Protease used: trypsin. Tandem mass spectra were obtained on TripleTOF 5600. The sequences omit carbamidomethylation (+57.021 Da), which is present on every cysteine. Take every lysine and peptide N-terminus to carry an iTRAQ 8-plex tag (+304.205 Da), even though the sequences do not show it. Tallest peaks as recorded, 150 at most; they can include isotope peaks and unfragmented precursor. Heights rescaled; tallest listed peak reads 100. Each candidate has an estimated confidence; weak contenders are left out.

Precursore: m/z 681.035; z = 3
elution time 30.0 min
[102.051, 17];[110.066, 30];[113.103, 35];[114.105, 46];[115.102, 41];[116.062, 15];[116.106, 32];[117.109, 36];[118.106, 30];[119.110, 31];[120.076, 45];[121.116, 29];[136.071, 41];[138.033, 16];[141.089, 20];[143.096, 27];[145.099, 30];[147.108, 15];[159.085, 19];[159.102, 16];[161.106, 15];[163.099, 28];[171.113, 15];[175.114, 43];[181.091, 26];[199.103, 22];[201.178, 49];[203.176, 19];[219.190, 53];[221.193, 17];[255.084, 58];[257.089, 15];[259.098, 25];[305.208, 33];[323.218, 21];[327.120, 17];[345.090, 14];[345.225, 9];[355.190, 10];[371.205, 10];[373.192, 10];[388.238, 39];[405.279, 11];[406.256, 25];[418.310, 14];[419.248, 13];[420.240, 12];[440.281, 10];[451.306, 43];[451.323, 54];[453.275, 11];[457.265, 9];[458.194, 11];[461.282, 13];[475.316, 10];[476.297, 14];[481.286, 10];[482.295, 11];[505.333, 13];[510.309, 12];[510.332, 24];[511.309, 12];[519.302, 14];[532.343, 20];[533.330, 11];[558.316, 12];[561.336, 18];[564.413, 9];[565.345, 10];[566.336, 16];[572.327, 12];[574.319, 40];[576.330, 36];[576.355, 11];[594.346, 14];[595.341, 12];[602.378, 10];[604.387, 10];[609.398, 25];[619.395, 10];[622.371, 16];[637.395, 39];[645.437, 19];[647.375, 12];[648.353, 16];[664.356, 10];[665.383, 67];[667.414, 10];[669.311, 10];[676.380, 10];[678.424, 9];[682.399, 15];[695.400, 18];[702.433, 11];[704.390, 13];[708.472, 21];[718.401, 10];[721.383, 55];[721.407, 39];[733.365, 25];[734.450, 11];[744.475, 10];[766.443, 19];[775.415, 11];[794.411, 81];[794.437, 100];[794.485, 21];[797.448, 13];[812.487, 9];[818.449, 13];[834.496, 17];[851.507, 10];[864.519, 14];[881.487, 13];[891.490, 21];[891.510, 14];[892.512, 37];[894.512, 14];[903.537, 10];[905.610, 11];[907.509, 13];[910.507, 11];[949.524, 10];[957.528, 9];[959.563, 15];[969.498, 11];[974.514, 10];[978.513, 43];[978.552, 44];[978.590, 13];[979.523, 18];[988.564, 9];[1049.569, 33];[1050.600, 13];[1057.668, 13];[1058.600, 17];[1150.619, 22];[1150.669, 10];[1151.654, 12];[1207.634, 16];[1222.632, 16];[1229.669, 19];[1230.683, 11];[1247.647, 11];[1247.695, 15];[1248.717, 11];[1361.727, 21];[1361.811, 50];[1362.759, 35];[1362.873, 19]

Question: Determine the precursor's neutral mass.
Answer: 2040.083 Da, calculated as (m/z − 1.00728) × 3.

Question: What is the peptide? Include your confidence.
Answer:
* TSTAEPTASGIFWNVR (near certain)

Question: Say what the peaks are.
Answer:
  113.10 tag reporter
  114.11 tag reporter
  115.10 tag reporter
  116.11 tag reporter
  117.11 tag reporter
  118.11 tag reporter
  119.11 tag reporter
  121.12 tag reporter
  371.21 y3-NH3
  388.24 y3
  406.26 b1
  566.34 a3
  574.32 y4
  576.33 b3-H2O
  594.35 b3
  637.40 a4
  647.38 b4-H2O
  665.38 b4
  721.38 y5
  794.41 b5
  891.49 b6
  974.51 b7-H2O
  978.51 y8
  979.52 y8 13C
  1049.57 y9
  1150.62 y10
  1207.63 b10
  1229.67 y11-H2O
  1230.68 y11-H2O 13C
  1247.65 y11

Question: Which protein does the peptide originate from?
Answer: Peptide N-acetyl-beta-D-glucosaminyl asparaginase amidase A N-terminal domain-containing protein (Ahy_A07g031817, A0A445C531), residues 128 to 143.